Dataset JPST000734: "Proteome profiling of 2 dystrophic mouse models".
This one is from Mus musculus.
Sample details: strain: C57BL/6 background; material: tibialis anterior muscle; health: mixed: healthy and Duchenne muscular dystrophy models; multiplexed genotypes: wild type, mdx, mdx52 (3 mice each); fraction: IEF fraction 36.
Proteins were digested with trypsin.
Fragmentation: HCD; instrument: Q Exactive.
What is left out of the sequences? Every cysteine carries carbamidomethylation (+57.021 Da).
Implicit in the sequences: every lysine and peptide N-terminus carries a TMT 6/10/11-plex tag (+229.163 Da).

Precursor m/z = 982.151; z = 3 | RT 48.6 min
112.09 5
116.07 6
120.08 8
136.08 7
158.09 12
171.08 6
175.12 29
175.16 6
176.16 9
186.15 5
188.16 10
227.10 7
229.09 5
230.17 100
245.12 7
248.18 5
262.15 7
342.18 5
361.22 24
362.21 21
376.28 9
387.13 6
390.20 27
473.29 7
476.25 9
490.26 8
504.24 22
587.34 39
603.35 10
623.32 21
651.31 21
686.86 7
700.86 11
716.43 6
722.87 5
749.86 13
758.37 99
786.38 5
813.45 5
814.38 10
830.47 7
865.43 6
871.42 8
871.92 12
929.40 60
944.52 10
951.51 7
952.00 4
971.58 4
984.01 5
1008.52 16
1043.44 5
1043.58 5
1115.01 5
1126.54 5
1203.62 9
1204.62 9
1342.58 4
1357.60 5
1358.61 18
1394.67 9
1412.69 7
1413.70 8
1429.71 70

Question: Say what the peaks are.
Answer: 112.09 (imm R-NH3) | 120.08 (imm F) | 136.08 (imm Y) | 158.09 (y1-NH3) | 175.12 (y1) | 227.10 (internal PE) | 229.09 (internal NN) | 230.17 (whole tag) | 245.12 (y2-NH3) | 262.15 (y2) | 342.18 (internal NNL) | 361.22 (y3) | 362.21 (a1) | 387.13 (internal PEC) | 390.20 (b1) | 473.29 (internal KD) | 476.25 (a2) | 490.26 (y4) | 504.24 (b2) | 587.34 (internal DNK) | 603.35 (y5) | 623.32 (a3) | 651.31 (b3) | 700.86 (b7++) | 716.43 (y6) | 749.86 (b8-NH3++) | 758.37 (b8++) | 786.38 (a4) | 813.45 (y7-NH3) | 814.38 (b4) | 830.47 (y7) | 871.42 (b10++) | 871.92 (b10++ M+1) | 929.40 (b5) | 944.52 (y8) | 951.51 (y14++) | 1008.52 (y15++) | 1043.44 (b6) | 1043.58 (y9) | 1115.01 (b14++) | 1203.62 (y10) | 1204.62 (y10 M+1) | 1412.69 (y12-NH3) | 1413.70 (y12-NH3 M+1) | 1429.71 (y12)

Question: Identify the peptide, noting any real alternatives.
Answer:
* CNFYDNKDPECVNNLLEVSR | 99%

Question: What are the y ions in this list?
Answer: y1, y2, y3, y4, y5, y6, y7, y8, y9, y10, y12, y14 and y15.